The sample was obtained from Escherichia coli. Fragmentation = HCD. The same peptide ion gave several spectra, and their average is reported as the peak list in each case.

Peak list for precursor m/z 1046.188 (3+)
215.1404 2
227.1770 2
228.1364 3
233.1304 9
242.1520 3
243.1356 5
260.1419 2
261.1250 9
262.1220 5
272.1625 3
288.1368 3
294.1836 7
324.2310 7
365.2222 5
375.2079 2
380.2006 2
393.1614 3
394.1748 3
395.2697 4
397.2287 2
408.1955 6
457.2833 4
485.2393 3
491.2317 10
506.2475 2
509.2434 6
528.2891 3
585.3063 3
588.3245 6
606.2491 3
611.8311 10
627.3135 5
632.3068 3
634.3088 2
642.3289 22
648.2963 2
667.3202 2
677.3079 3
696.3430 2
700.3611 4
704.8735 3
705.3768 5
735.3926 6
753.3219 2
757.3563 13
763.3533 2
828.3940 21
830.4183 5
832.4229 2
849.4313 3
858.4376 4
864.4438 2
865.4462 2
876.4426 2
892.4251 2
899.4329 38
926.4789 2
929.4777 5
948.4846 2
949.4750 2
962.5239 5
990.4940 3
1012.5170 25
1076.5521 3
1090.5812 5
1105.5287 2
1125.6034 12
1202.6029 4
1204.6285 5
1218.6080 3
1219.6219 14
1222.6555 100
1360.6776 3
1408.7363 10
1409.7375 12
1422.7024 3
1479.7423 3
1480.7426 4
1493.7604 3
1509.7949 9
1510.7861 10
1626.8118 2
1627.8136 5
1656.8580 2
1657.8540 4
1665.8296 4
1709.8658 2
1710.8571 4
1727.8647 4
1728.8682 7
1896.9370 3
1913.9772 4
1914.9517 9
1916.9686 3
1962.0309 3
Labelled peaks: 294.1836 [y2+ +FK]; 365.2222 [y3+ +A]; 528.2891 [y4+ +Y]; 585.3063 [y5+ +G]; 642.3289 [y6+ +G]; 757.3563 [y7+ +D]; 828.3940 [y8+ +A]; 899.4329 [y9+ +A]; 1012.5170 [y10+ +I]; 1125.6034 [y11+ +L]; 1222.6555 [y12+ +P]; 611.8311 [y12++]; 1408.7363 [y13+ +W]; 704.8735 [y13++]; 1509.7949 [y14+ +T]; 1656.8580 [y15+ +F]; 1916.9686 [y17+ +PY]; 457.2833 [b5+]; 588.3245 [b6+ +M]; 735.3926 [b7+ +F]; 1480.7426 [b13+]; 1627.8136 [b14+ +F]; 1728.8682 [b15+ +T]; 1914.9517 [b16+ +W]; 1202.6029 [b11-H2O+]; 1710.8571 [b15-H2O+]; 1896.9370 [b16-H2O+]; 227.1770 [int(LI)]; 233.1304 [int(PY-CO)]; 242.1520 [int(LQ)]; 260.1419 [int(TW-CO)]; 261.1250 [int(PY)]; 272.1625 [int(SAL)]; 288.1368 [int(TW)]; 324.2310 [int(PLI)]; 395.2697 [int(PLIA)]; 397.2287 [int(WPL)]; 408.1955 [int(PYF)]; 509.2434 [int(PYFT)]; 705.3768 [y13++ isotope]; 1409.7375 [y13+ isotope]; 1510.7861 [y14+ isotope]; 1657.8540 [y15+ isotope]
Candidate peptides:
1. GKSALMFN[+0.9840]LQEPYFTWPLIAADGGYAFK [probable]
2. GKSALMFNLQ[+0.9840]EPYFTWPLIAADGGYAFK [unlikely]
PTMs: deamidation on N8 | Formula: C150H214N32O40S | Bonds covered: 18 of 27 | Protein match: Maltose/maltodextrin-binding periplasmic protein (malE, P0AEX9) | Position in protein: 169-196